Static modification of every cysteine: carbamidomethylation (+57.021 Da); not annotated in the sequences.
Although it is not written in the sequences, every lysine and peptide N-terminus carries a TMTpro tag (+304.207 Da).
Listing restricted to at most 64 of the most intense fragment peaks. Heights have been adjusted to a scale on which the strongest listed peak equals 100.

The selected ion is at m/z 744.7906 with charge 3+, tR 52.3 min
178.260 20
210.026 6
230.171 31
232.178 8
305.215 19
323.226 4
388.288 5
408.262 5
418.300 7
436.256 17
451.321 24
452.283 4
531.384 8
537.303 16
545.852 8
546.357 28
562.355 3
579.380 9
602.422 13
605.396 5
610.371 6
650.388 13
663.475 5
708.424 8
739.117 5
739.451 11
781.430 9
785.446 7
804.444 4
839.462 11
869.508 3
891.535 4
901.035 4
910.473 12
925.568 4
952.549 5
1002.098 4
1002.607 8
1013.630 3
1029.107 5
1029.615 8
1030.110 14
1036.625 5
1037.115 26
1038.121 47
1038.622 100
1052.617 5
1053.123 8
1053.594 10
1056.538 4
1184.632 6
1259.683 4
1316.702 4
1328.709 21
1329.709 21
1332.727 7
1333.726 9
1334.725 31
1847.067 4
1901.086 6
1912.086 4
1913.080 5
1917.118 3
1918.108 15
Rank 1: FKEEGVRDVLK (very likely, 90%)
Formula: C83[13C]21H173N19[15N]6O27
Theoretical neutral mass: 2231.3459 Da
Matched intensity: 13%
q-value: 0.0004
Observed mass: 2231.350 Da
Identified fragments:
178.260 20 ?
210.026 6 ?
230.171 31 ?
232.178 8 ?
305.215 19 tag ion
323.226 4 ?
388.288 5 ?
408.262 5 ?
418.300 7 ?
436.256 17 ?
451.321 24 y1
452.283 4 b1
531.384 8 ?
537.303 16 ?
545.852 8 y7^2+
546.357 28 ?
562.355 3 ?
579.380 9 ?
602.422 13 ?
605.396 5 ?
610.371 6 y8^2+
650.388 13 ?
663.475 5 y3
708.424 8 ?
739.117 5 parent-NH3^3+
739.451 11 parent-NH3^3+ M+1
781.430 9 ?
785.446 7 b8^2+
804.444 4 ?
839.462 11 ?
869.508 3 ?
891.535 4 ?
901.035 4 ?
910.473 12 ?
925.568 4 ?
952.549 5 ?
1002.098 4 ?
1002.607 8 ?
1013.630 3 b3
1029.107 5 ?
1029.615 8 ?
1030.110 14 ?
1036.625 5 ?
1037.115 26 ?
1038.121 47 ?
1038.622 100 ?
1052.617 5 ?
1053.123 8 ?
1053.594 10 ?
1056.538 4 ?
1184.632 6 ?
1259.683 4 ?
1316.702 4 ?
1328.709 21 ?
1329.709 21 ?
1332.727 7 ?
1333.726 9 ?
1334.725 31 ?
1847.067 4 ?
1901.086 6 ?
1912.086 4 ?
1913.080 5 ?
1917.118 3 ?
1918.108 15 ?

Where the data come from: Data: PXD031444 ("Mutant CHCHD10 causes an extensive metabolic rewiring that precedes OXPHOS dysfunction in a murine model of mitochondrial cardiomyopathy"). Material from Mus musculus was analysed. Sample conditions: material: heart. The digest was prepared with trypsin. Data were collected with HCD fragmentation on Orbitrap Fusion Lumos.